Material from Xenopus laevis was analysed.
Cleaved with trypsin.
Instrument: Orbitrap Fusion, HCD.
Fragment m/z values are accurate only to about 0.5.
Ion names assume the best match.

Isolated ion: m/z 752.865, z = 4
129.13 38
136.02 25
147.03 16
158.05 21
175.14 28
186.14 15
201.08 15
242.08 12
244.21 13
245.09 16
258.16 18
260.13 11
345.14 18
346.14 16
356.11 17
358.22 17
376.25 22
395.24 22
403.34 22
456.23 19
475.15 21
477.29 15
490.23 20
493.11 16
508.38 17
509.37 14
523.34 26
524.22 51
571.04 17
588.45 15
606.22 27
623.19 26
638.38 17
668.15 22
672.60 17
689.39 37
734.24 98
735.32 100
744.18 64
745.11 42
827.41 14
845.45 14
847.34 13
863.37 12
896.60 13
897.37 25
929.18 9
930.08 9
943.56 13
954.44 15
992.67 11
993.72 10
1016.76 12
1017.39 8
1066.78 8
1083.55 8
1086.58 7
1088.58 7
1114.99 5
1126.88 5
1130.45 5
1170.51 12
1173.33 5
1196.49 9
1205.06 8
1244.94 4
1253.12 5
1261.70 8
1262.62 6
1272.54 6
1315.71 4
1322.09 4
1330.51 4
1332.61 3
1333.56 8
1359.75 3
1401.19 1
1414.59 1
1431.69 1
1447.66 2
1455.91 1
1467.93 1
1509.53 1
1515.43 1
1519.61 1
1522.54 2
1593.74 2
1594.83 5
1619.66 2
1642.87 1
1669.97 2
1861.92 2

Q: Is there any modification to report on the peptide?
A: Yes. On the peptide: oxidation on M16.

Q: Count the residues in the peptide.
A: 28 residues in total.

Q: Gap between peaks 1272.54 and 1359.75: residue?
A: The gap is 87.21, which matches serine (S), residue mass 87.03.

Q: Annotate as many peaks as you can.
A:
y1-H2O+: 129.13
y16++: 897.37
a2+: 158.05
y2-NH3+: 258.16
b4-H2O+: 356.11
y1+: 147.03
a3+: 245.09
b2+: 186.14
y7+: 845.45
y7-H2O+: 827.41
b5++: 244.21
y22++: 1205.06
y23++: 1261.70
y9+: 1086.58
b11+: 1088.58
y11+: 1272.54
y12+: 1359.75
y27++: 1447.66
y14+: 1593.74

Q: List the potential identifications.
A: NASTINSGSQQQAQSM(+15.99)SSVIKPGDDWKK
Match confidence: high, 99%